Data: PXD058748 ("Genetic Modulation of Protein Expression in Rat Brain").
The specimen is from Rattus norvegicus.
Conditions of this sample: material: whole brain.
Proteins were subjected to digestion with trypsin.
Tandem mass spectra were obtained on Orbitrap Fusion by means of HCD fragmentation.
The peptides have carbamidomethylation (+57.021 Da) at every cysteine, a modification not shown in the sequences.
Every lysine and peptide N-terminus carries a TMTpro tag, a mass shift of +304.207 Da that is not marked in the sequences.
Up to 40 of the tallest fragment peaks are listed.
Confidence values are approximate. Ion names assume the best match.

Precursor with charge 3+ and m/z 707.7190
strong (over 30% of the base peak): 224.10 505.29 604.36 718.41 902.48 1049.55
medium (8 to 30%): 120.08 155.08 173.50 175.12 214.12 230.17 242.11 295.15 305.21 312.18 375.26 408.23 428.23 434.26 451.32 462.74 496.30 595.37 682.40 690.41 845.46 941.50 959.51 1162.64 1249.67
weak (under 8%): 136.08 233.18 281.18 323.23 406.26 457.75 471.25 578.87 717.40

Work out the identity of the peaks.
y1 +R = 175.12, y2 +H = 312.18, y4 +AL = 496.30, y5 +V = 595.37, y6 +S = 682.40, y7 +Y = 845.46, y8 +G = 902.48, y9 +F = 1049.55, y10 +L = 1162.64, y11 +S = 1249.67, b1 +E = 434.26, b2 +A = 505.29, b3 +V = 604.36, b4 +N = 718.41, b7 +PGS = 959.51, y2-NH3 = 295.15, y3-NH3 = 408.23, b7-H2O = 941.50, a1 = 406.26, a4 = 690.41, int(PG) = 155.08, int(VN) = 214.12, int(PGS-H2O) = 224.10, int(PGS) = 242.11, imm F = 120.08, imm Y = 136.08, tag ion = 305.21

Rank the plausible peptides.
EAVNPGSLFGYSVALHR (near certain)